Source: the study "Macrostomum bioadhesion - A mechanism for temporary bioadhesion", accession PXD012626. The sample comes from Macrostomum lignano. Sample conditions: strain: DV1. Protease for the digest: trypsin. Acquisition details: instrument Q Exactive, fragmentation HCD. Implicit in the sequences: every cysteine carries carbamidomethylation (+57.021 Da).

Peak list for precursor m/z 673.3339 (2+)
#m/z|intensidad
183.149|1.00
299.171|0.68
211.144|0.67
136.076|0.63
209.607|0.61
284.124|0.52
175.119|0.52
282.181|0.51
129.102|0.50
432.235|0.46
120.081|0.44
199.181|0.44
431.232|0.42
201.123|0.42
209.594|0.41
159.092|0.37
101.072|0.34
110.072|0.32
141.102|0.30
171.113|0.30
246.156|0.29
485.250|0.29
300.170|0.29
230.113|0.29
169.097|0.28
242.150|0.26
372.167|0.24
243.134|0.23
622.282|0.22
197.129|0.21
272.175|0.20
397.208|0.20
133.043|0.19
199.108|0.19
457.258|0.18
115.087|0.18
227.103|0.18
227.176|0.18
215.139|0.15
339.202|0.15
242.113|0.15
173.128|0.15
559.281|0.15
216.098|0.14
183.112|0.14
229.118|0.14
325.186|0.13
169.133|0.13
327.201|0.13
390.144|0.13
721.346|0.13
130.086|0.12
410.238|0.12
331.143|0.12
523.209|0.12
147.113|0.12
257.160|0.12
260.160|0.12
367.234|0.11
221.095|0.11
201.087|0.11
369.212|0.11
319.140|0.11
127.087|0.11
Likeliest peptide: EVPADLVVMGCR
ID confidence: 0.90
Formula: C56H96N16O18S2 | Precursor error: +0.2 ppm | Share of listed intensity explained: 13% | Backbone bonds with an ion: 6 of 11 | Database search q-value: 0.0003 | Source protein: UspA domain-containing protein (BOX15_Mlig030568g1, A0A267FK68) | Species: Macrostomum lignano | Residues whose order the peaks leave open: E1-V2, P3-A4, D5-L6, M9-C11
What each peak is: C(cam) immonium = 133.043 | y1 = 175.119 | a2 = 201.123 | b2 = 229.118 | a4 = 369.212 | b4 = 397.208 | y4 = 523.209 | y10^2+ = 559.281 | y5 = 622.282 | y6 = 721.346